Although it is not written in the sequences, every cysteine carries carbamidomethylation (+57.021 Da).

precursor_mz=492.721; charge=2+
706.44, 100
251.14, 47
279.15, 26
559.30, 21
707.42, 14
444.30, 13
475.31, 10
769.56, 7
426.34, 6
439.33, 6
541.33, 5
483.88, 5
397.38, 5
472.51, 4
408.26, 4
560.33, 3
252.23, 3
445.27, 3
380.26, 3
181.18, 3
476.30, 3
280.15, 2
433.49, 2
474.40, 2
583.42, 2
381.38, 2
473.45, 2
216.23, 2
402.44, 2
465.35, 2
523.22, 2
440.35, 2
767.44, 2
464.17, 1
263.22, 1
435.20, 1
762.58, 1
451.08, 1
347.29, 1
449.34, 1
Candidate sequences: {"DYFDPEAK": "almost certain, 99%"}
Chemical formula: C45H61N9O16
Calculated mass: 983.4236 Da
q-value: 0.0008
Protein match: Piwi-like protein Siwi (Siwi, A8D8P8)
Organism: Bombyx mori
Peak assignments:
* 706.44 = y6
* 251.14 = a2
* 279.15 = b2
* 559.30 = y5
* 707.42 = y6 isotope
* 444.30 = y4
* 483.88 = precursor-H2O²⁺
* 408.26 = b3-H2O
* 560.33 = y5 isotope
* 445.27 = y4 isotope
* 347.29 = y3

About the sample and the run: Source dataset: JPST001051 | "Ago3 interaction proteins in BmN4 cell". Species: Bombyx mori. Recorded for this sample: strain: BmN4; material: cell lysate; extract: anti-Ago3 immunoprecipitate. enzyme=trypsin. The spectra come from LTQ Orbitrap Velos, and fragmentation was by CID. Low-resolution MS/MS; allow 0.5 m/z on fragment masses.